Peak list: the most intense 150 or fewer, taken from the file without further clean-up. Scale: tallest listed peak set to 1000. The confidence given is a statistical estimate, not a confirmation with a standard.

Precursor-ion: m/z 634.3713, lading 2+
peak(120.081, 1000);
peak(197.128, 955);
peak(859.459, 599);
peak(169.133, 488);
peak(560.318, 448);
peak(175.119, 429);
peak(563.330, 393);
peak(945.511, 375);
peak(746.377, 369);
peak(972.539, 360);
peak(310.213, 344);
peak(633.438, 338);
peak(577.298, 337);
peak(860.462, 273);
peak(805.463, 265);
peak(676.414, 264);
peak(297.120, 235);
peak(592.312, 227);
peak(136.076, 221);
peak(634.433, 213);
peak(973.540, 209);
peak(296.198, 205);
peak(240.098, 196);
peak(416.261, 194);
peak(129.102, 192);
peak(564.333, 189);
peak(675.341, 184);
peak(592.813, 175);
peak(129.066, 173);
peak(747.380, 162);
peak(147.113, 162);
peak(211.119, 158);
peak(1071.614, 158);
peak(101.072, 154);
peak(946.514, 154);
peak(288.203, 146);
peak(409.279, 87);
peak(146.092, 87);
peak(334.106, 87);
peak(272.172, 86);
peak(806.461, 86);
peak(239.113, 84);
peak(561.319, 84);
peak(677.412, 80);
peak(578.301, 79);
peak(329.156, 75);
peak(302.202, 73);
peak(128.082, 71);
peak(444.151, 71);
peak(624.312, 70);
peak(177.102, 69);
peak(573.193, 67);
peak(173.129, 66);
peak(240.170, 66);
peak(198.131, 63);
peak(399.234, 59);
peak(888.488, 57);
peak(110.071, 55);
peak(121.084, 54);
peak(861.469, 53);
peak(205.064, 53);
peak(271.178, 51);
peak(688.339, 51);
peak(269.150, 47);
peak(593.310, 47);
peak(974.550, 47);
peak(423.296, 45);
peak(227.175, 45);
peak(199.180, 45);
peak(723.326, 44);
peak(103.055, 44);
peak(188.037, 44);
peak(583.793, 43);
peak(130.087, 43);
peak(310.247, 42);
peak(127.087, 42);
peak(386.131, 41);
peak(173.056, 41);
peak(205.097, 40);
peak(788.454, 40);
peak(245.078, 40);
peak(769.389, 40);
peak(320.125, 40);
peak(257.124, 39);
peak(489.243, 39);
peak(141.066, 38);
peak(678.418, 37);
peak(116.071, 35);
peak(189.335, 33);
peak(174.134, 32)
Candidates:
#1 VPVIIADSGQLR	0.99
Precursor error: -1.2 ppm | Intensity explained: 45% | Organism: Phaeodactylum tricornutum | Observed mass: 1266.728 Da | Order not fixed by the main ion series: V1-P2, S8-G9
Assignments:
175.119: y_1
288.203: y_2
416.261: y_3
560.318: y_5
675.341: y_6
746.377: y_7
859.459: y_8
972.539: y_9
1071.614: y_10
197.128: b_2
296.198: b_3
409.279: b_4
271.178: y_2-NH3
399.234: y_3-NH3
169.133: a_2
199.180: internal II-CO
227.175: internal II
310.213: internal PVI
423.296: internal PVII
101.072: Q immonium
198.131: b_2 M+1
561.319: y_5 M+1
747.380: y_7 M+1
860.462: y_8 M+1
861.469: y_8 M+2
973.540: y_9 M+1
974.550: y_9 M+2

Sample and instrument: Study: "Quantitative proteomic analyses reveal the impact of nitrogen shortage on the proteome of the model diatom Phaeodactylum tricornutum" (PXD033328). This sample is of Phaeodactylum tricornutum origin. Recorded for this sample: strain: Pt1 CCMP2561; material: cells; time: 7 days. The digest was prepared with trypsin. Acquisition details: instrument Q Exactive HF, fragmentation HCD.